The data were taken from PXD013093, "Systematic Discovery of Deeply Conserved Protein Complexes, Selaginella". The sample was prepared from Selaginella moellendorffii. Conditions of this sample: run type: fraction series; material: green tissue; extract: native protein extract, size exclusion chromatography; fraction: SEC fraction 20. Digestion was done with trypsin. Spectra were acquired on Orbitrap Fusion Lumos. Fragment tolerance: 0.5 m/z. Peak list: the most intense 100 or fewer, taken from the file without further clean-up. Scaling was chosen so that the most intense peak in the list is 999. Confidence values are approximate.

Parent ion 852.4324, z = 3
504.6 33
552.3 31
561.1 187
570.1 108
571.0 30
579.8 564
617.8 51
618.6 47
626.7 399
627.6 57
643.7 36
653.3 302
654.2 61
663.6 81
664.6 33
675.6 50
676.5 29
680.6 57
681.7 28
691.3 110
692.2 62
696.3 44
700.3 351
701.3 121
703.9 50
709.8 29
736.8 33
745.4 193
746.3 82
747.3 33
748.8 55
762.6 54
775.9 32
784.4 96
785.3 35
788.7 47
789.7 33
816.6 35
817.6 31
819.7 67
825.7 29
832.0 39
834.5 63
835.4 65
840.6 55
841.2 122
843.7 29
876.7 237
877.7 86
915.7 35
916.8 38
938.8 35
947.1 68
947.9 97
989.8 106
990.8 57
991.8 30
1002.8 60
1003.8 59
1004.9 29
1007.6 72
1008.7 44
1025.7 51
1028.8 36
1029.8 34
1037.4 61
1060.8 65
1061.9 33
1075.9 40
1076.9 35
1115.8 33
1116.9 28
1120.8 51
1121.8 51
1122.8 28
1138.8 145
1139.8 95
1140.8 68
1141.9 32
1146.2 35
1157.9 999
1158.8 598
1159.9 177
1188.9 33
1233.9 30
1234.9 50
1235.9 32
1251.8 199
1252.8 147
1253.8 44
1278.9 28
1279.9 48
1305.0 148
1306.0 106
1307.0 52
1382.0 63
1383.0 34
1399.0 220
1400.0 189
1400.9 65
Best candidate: LYQM[+15.9949]QSNGSLLFPAINVNDSVTK
Match probability: 99%
Modifications: oxidation on M4
Mass error: +0.6 ppm
Share of listed intensity explained: 61%
Backbone bonds with an ion: 11 of 22
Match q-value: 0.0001
Protein's organism: Selaginella moellendorffii
Order not shown by the fragments: L1-M4, S6-S9, N18-K23
Peak assignments:
  570.1 b(10)++
  579.8 y(11)++
  626.7 b(11)++
  653.3 y(12)++
  663.6 y(6)
  664.6 y(6) isotope
  680.6 b(5)
  681.7 b(5) isotope
  700.3 b(12)++
  762.6 y(7)
  784.4 b(14)++
  876.7 y(8)
  877.7 y(8) isotope
  989.8 y(9)
  990.8 y(9) isotope
  1002.8 y(19)++
  1007.6 b(9)-H2O
  1025.7 b(9)
  1060.8 y(10)
  1120.8 b(10)-H2O
  1138.8 b(10)
  1139.8 b(10) isotope
  1157.9 y(11)
  1158.8 y(11) isotope
  1251.8 b(11)
  1252.8 b(11) isotope
  1305.0 y(12)
  1306.0 y(12) isotope
  1399.0 b(12)
  1400.0 b(12) isotope